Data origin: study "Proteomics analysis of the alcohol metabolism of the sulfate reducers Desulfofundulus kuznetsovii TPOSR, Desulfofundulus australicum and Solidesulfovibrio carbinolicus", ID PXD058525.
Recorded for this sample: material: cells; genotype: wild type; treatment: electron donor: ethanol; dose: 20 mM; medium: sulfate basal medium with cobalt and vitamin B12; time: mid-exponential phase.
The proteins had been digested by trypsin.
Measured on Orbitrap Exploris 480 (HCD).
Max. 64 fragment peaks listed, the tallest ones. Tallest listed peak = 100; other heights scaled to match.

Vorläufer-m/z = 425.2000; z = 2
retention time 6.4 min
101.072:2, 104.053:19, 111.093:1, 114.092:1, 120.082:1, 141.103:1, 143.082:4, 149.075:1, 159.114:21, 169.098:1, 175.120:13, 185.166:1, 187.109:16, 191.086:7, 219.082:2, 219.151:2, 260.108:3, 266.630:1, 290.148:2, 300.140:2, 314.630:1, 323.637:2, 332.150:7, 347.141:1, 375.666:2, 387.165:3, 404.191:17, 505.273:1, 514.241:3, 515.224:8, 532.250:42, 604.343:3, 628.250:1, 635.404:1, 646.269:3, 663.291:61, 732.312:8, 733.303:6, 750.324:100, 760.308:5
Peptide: VSMQNDR [99%]
PTMs: none
Molecular formula: C32H56N12O13S
Calculated monoisotopic mass: 848.3811 Da
Precursor mass error: +5.2 ppm
Share of listed intensity explained: 93%
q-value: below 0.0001
Source protein: Small ribosomal subunit protein uS10 (rpsJ, A0A4P6HP34)
Protein positions: 2-8
Measured neutral mass: 848.385 Da
Annotation: 101.072 Q immonium; 104.053 M immonium; 159.114 a2; 169.098 b2-H2O; 175.120 y1; 187.109 b2; 191.086 internal SM-CO; 219.082 internal SM; 260.108 internal MQ; 266.630 y4++; 290.148 y2; 300.140 b3-H2O; 323.637 y5-NH3++; 332.150 y5++; 347.141 internal SMQ; 375.666 y6++; 387.165 y3-NH3; 404.191 y3; 514.241 y4-H2O; 515.224 y4-NH3; 532.250 y4; 646.269 y5-NH3; 663.291 y5; 732.312 y6-H2O; 733.303 y6-NH3; 750.324 y6